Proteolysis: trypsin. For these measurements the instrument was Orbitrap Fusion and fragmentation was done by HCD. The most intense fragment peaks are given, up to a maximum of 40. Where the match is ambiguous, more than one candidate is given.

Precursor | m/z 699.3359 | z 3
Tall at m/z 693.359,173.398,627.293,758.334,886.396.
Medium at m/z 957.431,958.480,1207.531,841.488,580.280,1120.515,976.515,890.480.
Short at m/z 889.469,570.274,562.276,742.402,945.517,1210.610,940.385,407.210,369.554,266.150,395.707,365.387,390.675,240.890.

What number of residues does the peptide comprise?
18 residues long.

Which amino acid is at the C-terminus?
It is arginine (R).

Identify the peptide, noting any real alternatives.
1. VHVDEIPVSYAQMGYTMR (99%)

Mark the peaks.
395.707 is b(7) 2+ | 407.210 is y(3) | 570.274 is y(4) | 580.280 is b(5) | 627.293 is y(5) | 693.359 is b(6) | 758.334 is y(6) | 886.396 is y(7) | 889.469 is b(8) | 890.480 is b(8) 13C | 940.385 is y(8)-NH3 | 957.431 is y(8) | 976.515 is b(9) | 1207.531 is y(10) | 1210.610 is b(11)

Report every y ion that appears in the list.
y3, y4, y5, y6, y7, y8 and y10.

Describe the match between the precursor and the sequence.
theoretical_mz=699.3362; error=-0.4 ppm.

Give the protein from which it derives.
D-glycero-alpha-D-manno-heptose 1-phosphate guanylyltransferase (hddC2, A0A0D8FXH3), residues 747 to 764.